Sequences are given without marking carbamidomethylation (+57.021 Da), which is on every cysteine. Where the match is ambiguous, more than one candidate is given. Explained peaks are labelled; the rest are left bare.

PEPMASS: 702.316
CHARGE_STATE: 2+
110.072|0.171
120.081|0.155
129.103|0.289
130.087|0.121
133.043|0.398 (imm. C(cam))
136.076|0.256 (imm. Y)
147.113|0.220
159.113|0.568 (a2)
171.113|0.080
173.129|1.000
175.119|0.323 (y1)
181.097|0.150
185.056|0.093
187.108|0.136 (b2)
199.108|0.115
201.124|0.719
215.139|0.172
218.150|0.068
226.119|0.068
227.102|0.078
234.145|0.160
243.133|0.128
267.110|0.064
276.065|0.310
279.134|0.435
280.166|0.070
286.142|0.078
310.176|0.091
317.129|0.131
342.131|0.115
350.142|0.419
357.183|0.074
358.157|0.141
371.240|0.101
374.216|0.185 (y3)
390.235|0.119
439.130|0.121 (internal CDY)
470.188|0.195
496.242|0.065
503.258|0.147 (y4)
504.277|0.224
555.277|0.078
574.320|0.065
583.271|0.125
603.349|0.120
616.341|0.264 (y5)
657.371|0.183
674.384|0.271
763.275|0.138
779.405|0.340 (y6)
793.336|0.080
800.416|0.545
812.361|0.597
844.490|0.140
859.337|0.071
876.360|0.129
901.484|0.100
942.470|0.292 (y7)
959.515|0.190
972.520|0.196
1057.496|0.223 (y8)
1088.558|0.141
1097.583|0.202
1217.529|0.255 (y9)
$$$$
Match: SVCDYYLEAQR - secure
Modified residues: only the fixed ones; Molecular formula: C60H90N16O21S; Cleavages seen: 8 of 10; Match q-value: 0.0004; Neutral mass: 1402.617 Da

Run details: Species in the dataset: Spodoptera frugiperda and Trichoplusia ni. Experimental condition: strain: Sf21; material: cells; extract: tryptic peptides, high pH reversed-phase prefractionated; method: MaxQuant Andromeda peak list, HCD FTMS. The protease here was trypsin. Fragments with a clear isotope pattern were recalculated as singly charged ions.